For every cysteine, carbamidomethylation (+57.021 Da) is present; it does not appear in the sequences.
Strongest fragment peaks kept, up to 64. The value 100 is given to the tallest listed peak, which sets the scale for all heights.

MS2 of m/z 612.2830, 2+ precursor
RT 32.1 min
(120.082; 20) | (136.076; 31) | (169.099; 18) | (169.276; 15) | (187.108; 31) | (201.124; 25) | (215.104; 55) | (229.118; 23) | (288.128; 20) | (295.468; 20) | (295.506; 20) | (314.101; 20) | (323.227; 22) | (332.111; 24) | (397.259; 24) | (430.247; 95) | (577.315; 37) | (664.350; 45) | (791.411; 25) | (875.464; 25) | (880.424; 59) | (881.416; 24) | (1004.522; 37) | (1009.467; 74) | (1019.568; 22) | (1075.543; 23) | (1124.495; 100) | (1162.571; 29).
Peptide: VDESESFPWK
Probability correct: 99%
Close rivals: nothing close
Modifications: none; Mass error: +0.7 ppm; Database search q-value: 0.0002; Organism: Ferrimicrobium acidiphilum
Marked peaks:
y3	430.247
y4	577.315
y5	664.350
y7	880.424
y8	1009.467
y9	1124.495
b2	215.104
a2	187.108
DES-H2O internal	314.101
DES internal	332.111
immonium F	120.082

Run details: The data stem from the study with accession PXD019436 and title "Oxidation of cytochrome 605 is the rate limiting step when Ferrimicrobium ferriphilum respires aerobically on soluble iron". In terms of species, the sample is from Ferrimicrobium acidiphilum DSM 19497. Sample conditions: strain: DSM 19497; material: cells. The protease here was trypsin. For these measurements the instrument was Orbitrap Fusion and fragmentation was done by HCD.